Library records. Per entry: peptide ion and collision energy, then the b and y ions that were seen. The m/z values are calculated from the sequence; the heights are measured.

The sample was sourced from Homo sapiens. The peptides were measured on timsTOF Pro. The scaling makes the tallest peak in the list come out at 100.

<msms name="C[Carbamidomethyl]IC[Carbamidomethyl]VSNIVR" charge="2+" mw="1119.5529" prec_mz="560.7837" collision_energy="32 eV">
<peakList>
<Peak Mz="274.122" int="26" annotation="b(2)"/>
<Peak Mz="274.187" int="23" annotation="y(2)"/>
<Peak Mz="387.271" int="36" annotation="y(3)"/>
<Peak Mz="434.153" int="17" annotation="b(3)"/>
<Peak Mz="501.314" int="16" annotation="y(4)"/>
<Peak Mz="588.346" int="100" annotation="y(5)"/>
<Peak Mz="687.415" int="30" annotation="y(6)"/>
<Peak Mz="847.445" int="87" annotation="y(7)"/>
<Peak Mz="960.530" int="31" annotation="y(8)"/>
</peakList>
</msms>

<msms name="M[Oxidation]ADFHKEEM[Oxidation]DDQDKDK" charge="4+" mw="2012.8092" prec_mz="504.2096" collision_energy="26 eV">
<peakList>
<Peak Mz="262.140" int="43" annotation="y(2)"/>
<Peak Mz="334.107" int="14" annotation="b(3)"/>
<Peak Mz="374.677" int="67" annotation="y(6)++"/>
<Peak Mz="390.235" int="30" annotation="y(3)"/>
<Peak Mz="432.191" int="57" annotation="y(7)++"/>
<Peak Mz="481.175" int="28" annotation="b(4)"/>
<Peak Mz="502.711" int="16" annotation="b(8)++"/>
<Peak Mz="505.262" int="100" annotation="y(4)"/>
<Peak Mz="505.708" int="30" annotation="y(8)++"/>
<Peak Mz="633.320" int="52" annotation="y(5)"/>
<Peak Mz="698.798" int="48" annotation="y(11)++"/>
<Peak Mz="748.347" int="21" annotation="y(6)"/>
<Peak Mz="767.328" int="38" annotation="y(12)++"/>
<Peak Mz="863.374" int="13" annotation="y(7)"/>
</peakList>
</msms>

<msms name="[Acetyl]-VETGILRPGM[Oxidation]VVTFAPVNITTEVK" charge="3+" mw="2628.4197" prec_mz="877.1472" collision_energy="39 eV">
<peakList>
<Peak Mz="271.129" int="40" annotation="b(2)"/>
<Peak Mz="372.177" int="54" annotation="b(3)"/>
<Peak Mz="406.237" int="39" annotation="b(7)++"/>
<Peak Mz="429.198" int="63" annotation="b(4)"/>
<Peak Mz="476.271" int="32" annotation="y(4)"/>
<Peak Mz="500.787" int="70" annotation="y(9)++"/>
<Peak Mz="536.306" int="40" annotation="y(10)++"/>
<Peak Mz="542.282" int="100" annotation="b(5)"/>
<Peak Mz="556.792" int="63" annotation="b(10)++"/>
<Peak Mz="577.319" int="45" annotation="y(5)"/>
<Peak Mz="606.326" int="91" annotation="b(11)++"/>
<Peak Mz="655.366" int="21" annotation="b(6)"/>
<Peak Mz="655.860" int="49" annotation="b(12)++"/>
<Peak Mz="690.403" int="19" annotation="y(6)"/>
<Peak Mz="706.384" int="42" annotation="b(13)++"/>
<Peak Mz="804.446" int="51" annotation="y(7)"/>
<Peak Mz="811.467" int="97" annotation="b(7)"/>
<Peak Mz="815.437" int="50" annotation="b(15)++"/>
<Peak Mz="861.461" int="7" annotation="y(16)++"/>
<Peak Mz="903.515" int="17" annotation="y(8)"/>
<Peak Mz="908.520" int="8" annotation="b(8)"/>
<Peak Mz="909.987" int="32" annotation="y(17)++"/>
<Peak Mz="913.498" int="15" annotation="b(17)++"/>
<Peak Mz="970.519" int="38" annotation="b(18)++"/>
<Peak Mz="988.038" int="36" annotation="y(18)++"/>
<Peak Mz="1000.567" int="56" annotation="y(9)"/>
<Peak Mz="1044.580" int="44" annotation="y(19)++"/>
<Peak Mz="1071.604" int="17" annotation="y(10)"/>
<Peak Mz="1101.122" int="30" annotation="y(20)++"/>
<Peak Mz="1112.577" int="35" annotation="b(10)"/>
<Peak Mz="1129.632" int="36" annotation="y(21)++"/>
<Peak Mz="1180.156" int="63" annotation="y(22)++"/>
<Peak Mz="1192.630" int="28" annotation="b(22)++"/>
<Peak Mz="1211.645" int="21" annotation="b(11)"/>
<Peak Mz="1218.673" int="46" annotation="y(11)"/>
<Peak Mz="1310.714" int="17" annotation="b(12)"/>
<Peak Mz="1319.721" int="8" annotation="y(12)"/>
<Peak Mz="1418.789" int="48" annotation="y(13)"/>
<Peak Mz="1517.857" int="7" annotation="y(14)"/>
<Peak Mz="1629.867" int="24" annotation="b(15)"/>
</peakList>
</msms>

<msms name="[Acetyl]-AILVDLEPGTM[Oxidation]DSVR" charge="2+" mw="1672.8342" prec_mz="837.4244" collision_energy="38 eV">
<peakList>
<Peak Mz="227.139" int="37" annotation="b(2)"/>
<Peak Mz="340.223" int="81" annotation="b(3)"/>
<Peak Mz="361.219" int="31" annotation="y(3)"/>
<Peak Mz="439.292" int="45" annotation="b(4)"/>
<Peak Mz="476.246" int="9" annotation="y(4)"/>
<Peak Mz="554.318" int="74" annotation="b(5)"/>
<Peak Mz="667.403" int="23" annotation="b(6)"/>
<Peak Mz="724.329" int="30" annotation="y(6)"/>
<Peak Mz="781.351" int="17" annotation="y(7)"/>
<Peak Mz="796.445" int="30" annotation="b(7)"/>
<Peak Mz="878.404" int="100" annotation="y(8)"/>
<Peak Mz="1007.446" int="37" annotation="y(9)"/>
<Peak Mz="1120.530" int="44" annotation="y(10)"/>
<Peak Mz="1235.557" int="23" annotation="y(11)"/>
<Peak Mz="1334.626" int="17" annotation="y(12)"/>
</peakList>
</msms>